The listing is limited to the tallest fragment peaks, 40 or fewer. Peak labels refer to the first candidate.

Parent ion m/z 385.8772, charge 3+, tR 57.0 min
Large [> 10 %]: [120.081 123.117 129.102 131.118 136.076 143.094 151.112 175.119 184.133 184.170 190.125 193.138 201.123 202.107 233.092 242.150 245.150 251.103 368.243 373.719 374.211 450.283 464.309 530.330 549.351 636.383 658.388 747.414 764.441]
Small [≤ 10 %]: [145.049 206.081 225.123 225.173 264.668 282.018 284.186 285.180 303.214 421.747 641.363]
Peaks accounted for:
175.119	y1
303.214	y2
450.283	y3
549.351	y4
636.383	y5
764.441	y6
747.414	y6-NH3
373.719	y6-H2O 2+
374.211	y6-NH3 2+
251.103	a2
242.150	internal-IQ
120.081	immonium F
136.076	immonium Y
Possible identities:
#1 DYIQSVFKR (confidence 0.99)
PTMs: none
Formula: C53H82N14O15
Monoisotopic mass: 1154.6084 Da
Precursor mass error: +1.2 ppm
Bonds covered: 6 of 8
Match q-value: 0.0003
Taxon: Homo sapiens
Precursor neutral mass: 1154.610 Da

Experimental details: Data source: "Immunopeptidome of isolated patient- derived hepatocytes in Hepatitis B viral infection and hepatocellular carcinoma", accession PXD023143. Species: Homo sapiens. Conditions of this sample: extract: HLA-I bound peptides (immunoprecipitation). These are peptides measured without any protease digest. For these measurements the instrument was Orbitrap Fusion Lumos and fragmentation was done by HCD.